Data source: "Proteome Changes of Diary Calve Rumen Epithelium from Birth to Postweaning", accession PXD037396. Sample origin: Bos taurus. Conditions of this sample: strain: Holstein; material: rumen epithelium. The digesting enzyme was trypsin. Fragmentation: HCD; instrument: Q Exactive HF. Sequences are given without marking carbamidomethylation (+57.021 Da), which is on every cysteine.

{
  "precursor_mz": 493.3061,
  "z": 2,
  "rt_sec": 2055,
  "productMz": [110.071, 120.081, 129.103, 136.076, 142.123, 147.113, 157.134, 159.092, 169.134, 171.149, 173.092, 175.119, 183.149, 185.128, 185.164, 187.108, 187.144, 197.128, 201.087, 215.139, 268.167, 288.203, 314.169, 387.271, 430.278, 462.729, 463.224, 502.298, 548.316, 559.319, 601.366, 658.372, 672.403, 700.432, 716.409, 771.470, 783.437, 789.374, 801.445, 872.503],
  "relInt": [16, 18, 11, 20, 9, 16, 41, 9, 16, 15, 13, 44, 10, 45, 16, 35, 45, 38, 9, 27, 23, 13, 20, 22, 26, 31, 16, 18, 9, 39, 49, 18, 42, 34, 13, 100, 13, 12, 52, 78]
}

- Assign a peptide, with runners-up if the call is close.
  ITAVVDVIR
Match probability: 99%

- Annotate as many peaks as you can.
  - y7+, 771.470
- y5+, 601.366
- a2+, 187.144
- y1+, 175.119
- b2-H2O+, 197.128
- y6+, 700.432
- b2+, 215.139
- b3-H2O+, 268.167
- y3+, 387.271
- internal-VVD, 314.169
- y4+, 502.298
- y2+, 288.203
- internal-TA, 173.092

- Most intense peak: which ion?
  At m/z 771.470: y7+, corresponding to the last 7 residues (AVVDVIR), charge 1+.

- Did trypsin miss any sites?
  It has none.